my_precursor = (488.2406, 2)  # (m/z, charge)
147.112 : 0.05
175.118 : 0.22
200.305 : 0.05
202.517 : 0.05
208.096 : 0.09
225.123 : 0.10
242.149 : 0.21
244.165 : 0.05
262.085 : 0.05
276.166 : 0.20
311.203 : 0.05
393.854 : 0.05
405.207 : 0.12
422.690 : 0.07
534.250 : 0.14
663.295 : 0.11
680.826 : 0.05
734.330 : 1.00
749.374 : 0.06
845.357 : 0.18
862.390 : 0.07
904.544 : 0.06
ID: LQAEEETR (99%)
Explained intensity: 80%
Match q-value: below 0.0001
Source protein: Synemin (SYNM, O15061)
Location: 221-228
Species: Homo sapiens
Order not fixed by the main ion series: none
Peak identities:
147.112 : 0.05 [?]
175.118 : 0.22 [y1]
200.305 : 0.05 [?]
202.517 : 0.05 [?]
208.096 : 0.09 [?]
225.123 : 0.10 [b2-NH3]
242.149 : 0.21 [b2]
244.165 : 0.05 [?]
262.085 : 0.05 [?]
276.166 : 0.20 [y2]
311.203 : 0.05 [?]
393.854 : 0.05 [?]
405.207 : 0.12 [y3]
422.690 : 0.07 [y7-H2O²⁺]
534.250 : 0.14 [y4]
663.295 : 0.11 [y5]
680.826 : 0.05 [?]
734.330 : 1.00 [y6]
749.374 : 0.06 [?]
845.357 : 0.18 [y7-NH3]
862.390 : 0.07 [y7]
904.544 : 0.06 [?]

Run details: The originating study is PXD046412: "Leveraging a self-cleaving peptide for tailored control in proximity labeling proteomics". The sample analysed here came from Homo sapiens. The sample: material: cells; extract: streptavidin pull-down of biotinylated proteins. The protease used was trypsin. The mass spectrometer used for acquisition was Q Exactive HF. Multiply charged fragments may be listed at their singly charged m/z, since the data were charge-deconvoluted.